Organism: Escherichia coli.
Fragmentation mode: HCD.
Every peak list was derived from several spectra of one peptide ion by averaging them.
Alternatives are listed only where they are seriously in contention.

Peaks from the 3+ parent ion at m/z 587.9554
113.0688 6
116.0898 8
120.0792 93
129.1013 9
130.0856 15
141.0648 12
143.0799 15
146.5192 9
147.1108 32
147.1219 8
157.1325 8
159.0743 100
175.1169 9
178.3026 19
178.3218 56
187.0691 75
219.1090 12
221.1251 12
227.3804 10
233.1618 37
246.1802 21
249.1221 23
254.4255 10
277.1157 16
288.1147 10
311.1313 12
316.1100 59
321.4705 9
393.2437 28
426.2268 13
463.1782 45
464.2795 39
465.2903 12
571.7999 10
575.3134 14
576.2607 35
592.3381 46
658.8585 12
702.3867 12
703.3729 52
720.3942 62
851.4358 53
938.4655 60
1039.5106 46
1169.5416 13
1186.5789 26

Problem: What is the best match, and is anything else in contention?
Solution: DAEFLFTSMQQAFVK
How sure: near certain

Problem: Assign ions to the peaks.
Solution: y(1) (147.11); y(2) (246.18); y(3) (393.24); y(4) (464.28); y(5) (592.34); y(6) (720.39); y(7) (851.44); y(8) (938.47); y(9) (1039.51); y(10) (1186.58); b(2) (187.07); b(3) (316.11); b(4) (463.18); b(5) (576.26); y(1)-18 (129.10); y(1)-17 (130.09); y(5)-17 (575.31); y(6)-17 (703.37); y(10)-17 (1169.54); a(2) (159.07); a(3) (288.11); internal-AF (219.11); internal-FT-28 (221.13); internal-FT (249.12); internal-EF (277.12); imm(F) (120.08); y(4) 13C (465.29)

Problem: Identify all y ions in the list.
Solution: y1, y2, y3, y4, y5, y6, y7, y8, y9 and y10.

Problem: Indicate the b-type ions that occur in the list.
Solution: b2, b3, b4 and b5.

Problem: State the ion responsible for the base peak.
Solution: The ion at m/z 159.0743 is a(2), corresponding to the first 2 residues (DA), charge 1+, minus CO.